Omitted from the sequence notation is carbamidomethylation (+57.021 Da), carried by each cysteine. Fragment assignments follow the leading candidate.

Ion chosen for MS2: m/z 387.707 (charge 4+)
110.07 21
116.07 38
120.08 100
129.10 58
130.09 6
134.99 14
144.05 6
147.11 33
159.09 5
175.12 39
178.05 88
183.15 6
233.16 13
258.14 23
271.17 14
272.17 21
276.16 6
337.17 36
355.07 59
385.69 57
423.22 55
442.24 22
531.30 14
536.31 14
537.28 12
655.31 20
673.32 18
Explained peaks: 120.08 -> immonium F | 129.10 -> y1-H2O | 130.09 -> y1-NH3 | 147.11 -> y1 | 258.14 -> y2-H2O | 276.16 -> y2 | 337.17 -> b6++ | 385.69 -> b7++ | 423.22 -> y3 | 442.24 -> b8++ | 536.31 -> y4 | 655.31 -> b6-H2O | 673.32 -> b6
Candidates:
1) ARKN[+0.9840]SDPLEIFEK: fairly confident
Modifications: deamidation on N4; Cleavages seen: 7 of 12; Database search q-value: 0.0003; Protein's organism: Pseudomonas putida; Order not fixed by the main ion series: A1-D6

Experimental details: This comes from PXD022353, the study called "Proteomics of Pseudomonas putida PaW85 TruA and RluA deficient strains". In terms of species, the sample is from Pseudomonas putida KT2440. Experimental condition: strain: PaW85 (KT2440 isogenic); material: whole cells; genotype: wild type; medium: M9 glucose + casamino acids; time: mid-log phase. The digestion used trypsin. Note that the instrument was LTQ Orbitrap XL.